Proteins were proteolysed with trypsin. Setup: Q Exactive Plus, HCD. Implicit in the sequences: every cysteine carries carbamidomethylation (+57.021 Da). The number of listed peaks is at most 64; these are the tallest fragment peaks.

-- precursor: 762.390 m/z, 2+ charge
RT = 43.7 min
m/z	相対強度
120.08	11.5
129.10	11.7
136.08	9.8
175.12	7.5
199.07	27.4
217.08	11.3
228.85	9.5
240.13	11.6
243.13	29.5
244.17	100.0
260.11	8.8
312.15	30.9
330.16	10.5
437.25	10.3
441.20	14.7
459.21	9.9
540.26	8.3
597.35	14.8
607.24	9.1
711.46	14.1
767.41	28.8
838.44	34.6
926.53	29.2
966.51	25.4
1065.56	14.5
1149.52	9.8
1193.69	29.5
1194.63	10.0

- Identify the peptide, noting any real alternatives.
  ESLEVQAGFYGVPK (confidence 99%)

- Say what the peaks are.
  F immonium	120.08
y1-H2O+	129.10
Y immonium	136.08
b2-H2O+	199.07
b2+	217.08
int. LE	243.13
y2+	244.17
b3-H2O+	312.15
b3+	330.16
b4-H2O+	441.20
b4+	459.21
b5-H2O+	540.26
y7+	767.41
y8+	838.44
y9+	966.51
y10+	1065.56

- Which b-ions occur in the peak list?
  b2, b3 and b4.

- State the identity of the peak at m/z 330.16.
  m/z 330.16 corresponds to b3+, i.e. the first 3 residues (ESL), charge 1+.

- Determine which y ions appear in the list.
  y2, y7, y8, y9 and y10.